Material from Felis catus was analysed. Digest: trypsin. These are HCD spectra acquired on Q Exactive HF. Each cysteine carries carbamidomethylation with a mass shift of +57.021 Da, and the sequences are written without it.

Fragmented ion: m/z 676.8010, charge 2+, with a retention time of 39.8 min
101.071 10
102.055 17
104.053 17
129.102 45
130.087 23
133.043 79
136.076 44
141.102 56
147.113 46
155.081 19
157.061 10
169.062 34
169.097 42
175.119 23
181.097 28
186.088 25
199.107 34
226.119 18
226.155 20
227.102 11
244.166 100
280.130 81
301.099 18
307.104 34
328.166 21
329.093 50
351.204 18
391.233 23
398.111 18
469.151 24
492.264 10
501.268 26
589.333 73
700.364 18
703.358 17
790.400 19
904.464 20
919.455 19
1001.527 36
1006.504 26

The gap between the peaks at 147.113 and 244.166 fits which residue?
The distance between the peaks is 97.053, which fits the residue mass of proline (P), 97.053.

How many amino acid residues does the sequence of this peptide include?
It has 12 residues.

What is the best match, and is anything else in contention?
EGCSAMQPTFPK
Match probability: 99%

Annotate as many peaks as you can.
{"147.113": "y1", "244.166": "y2", "391.233": "y3", "589.333": "y5", "1006.504": "y9", "129.102": "y1-H2O", "130.087": "y1-NH3", "226.155": "y2-H2O", "700.364": "y6-NH3", "169.062": "b2-H2O", "329.093": "b3-H2O", "102.055": "a1", "101.071": "imm. Q", "104.053": "imm. M", "133.043": "imm. C(cam)"}

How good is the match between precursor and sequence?
The theoretical value, m/z 676.8023, yields a relative error of -1.9 ppm.

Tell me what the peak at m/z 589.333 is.
The signal at m/z 589.333 is annotated y5: the last 5 residues (PTFPK), charge 1+.